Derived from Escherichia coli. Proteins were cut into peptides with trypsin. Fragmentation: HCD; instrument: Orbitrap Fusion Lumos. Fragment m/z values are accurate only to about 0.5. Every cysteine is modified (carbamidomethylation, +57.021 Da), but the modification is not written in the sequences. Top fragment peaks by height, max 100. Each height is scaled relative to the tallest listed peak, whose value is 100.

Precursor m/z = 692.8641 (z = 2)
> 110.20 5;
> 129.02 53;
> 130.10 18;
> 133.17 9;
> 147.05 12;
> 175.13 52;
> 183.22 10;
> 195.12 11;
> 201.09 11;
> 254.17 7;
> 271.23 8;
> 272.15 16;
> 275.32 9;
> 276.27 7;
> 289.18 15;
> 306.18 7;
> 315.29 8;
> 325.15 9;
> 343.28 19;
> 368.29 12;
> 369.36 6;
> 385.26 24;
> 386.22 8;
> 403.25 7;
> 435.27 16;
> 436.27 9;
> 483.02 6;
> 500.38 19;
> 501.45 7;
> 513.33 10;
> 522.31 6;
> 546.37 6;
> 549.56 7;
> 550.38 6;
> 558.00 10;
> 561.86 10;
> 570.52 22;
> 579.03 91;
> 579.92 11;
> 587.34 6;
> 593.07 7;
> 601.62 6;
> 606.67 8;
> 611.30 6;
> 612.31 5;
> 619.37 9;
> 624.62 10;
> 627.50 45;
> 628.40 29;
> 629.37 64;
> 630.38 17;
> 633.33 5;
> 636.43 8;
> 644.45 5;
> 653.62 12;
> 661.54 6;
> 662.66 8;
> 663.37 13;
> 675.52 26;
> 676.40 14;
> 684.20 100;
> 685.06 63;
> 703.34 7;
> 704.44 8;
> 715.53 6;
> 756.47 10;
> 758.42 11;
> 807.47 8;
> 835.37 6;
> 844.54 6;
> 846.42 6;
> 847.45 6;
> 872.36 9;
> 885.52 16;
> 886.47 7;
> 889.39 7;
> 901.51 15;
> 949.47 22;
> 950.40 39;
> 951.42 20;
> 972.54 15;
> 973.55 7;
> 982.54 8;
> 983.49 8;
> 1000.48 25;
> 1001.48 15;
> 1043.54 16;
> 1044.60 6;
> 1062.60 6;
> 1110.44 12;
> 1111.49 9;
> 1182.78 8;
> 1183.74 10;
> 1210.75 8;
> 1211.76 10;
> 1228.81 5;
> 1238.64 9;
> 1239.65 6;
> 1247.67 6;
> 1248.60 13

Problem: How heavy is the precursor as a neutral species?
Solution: M = (m/z − 1.00728) × 2 = 1383.714 Da.

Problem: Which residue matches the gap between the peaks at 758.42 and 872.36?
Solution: gap=113.94; residue=asparagine (N); residue mass=114.04

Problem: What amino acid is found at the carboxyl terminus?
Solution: Arginine [R].

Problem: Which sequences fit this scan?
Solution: IDRDEENKPIR
Posterior probability: 99%

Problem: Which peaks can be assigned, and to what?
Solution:
prec-H2O++: 684.20
y9++: 579.03
b5: 629.37
y1: 175.13
y5: 627.50
b8 or y8: 1000.48
b3 or y3: 385.26
b4: 500.38
b5 M+1: 630.38
y7: 885.52
a8: 972.54
y3-NH3 or b3-NH3: 368.29
a2: 201.09
b6: 758.42
y6: 756.47
y4: 513.33
b7: 872.36
b8-NH3 or y8-NH3: 983.49
b8-H2O or y8-H2O: 982.54
y2-NH3: 271.23
y10++: 636.43
b10: 1210.75
y7 M+1: 886.47
b4 M+1: 501.45
b5-H2O: 611.30

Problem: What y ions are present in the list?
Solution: y1, y4, y5, y6, y7, y9 and y10.

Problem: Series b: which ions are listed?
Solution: b4, b5, b6, b7 and b10.